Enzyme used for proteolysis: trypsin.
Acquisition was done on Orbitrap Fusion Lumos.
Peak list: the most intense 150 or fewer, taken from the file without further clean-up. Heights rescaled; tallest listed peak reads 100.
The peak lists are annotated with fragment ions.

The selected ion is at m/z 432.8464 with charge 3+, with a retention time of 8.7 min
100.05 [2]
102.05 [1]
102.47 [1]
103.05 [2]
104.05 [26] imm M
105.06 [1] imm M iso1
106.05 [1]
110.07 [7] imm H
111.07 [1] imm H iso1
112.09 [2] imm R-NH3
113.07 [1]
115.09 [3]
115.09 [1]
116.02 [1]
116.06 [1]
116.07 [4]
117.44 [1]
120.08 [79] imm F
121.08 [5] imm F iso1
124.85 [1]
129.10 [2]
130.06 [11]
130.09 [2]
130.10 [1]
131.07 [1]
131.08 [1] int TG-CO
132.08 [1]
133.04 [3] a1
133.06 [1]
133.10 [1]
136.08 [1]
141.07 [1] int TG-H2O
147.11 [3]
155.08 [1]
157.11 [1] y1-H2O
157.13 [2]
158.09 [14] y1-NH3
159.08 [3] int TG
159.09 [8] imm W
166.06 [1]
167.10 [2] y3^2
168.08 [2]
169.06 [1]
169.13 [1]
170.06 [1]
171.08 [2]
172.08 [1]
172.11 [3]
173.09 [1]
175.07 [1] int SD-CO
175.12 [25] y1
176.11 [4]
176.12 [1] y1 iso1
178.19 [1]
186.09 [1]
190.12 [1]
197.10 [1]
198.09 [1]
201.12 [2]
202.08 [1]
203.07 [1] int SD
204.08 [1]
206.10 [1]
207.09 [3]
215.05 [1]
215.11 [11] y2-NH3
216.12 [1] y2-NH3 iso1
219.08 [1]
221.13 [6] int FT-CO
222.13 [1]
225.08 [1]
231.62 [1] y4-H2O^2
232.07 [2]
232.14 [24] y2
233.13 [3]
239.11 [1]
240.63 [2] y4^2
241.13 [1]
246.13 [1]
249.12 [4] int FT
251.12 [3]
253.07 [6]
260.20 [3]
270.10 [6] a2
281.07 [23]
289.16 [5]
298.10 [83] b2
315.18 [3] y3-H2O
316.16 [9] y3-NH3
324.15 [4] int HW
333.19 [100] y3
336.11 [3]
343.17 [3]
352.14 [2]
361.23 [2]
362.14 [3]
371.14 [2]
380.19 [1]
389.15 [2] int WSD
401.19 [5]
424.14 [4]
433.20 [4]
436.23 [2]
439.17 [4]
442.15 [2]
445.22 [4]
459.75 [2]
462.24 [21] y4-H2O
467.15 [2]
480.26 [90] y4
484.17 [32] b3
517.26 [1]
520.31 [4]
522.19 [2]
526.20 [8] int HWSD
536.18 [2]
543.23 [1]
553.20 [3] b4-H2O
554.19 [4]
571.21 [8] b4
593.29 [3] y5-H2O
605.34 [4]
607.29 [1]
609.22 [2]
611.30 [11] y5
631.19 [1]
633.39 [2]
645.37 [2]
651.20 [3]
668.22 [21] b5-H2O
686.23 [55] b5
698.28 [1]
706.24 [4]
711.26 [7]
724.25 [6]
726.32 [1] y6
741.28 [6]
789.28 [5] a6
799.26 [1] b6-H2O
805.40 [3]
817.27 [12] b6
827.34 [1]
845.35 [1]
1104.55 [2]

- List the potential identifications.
  1. C[Carbamidomethyl]HWSDMFTGR, probability 0.99

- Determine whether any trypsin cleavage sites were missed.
  The peptide contains none.

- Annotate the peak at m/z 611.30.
  m/z 611.30 is labelled y5, which refers to the last 5 residues (MFTGR), charge 1+.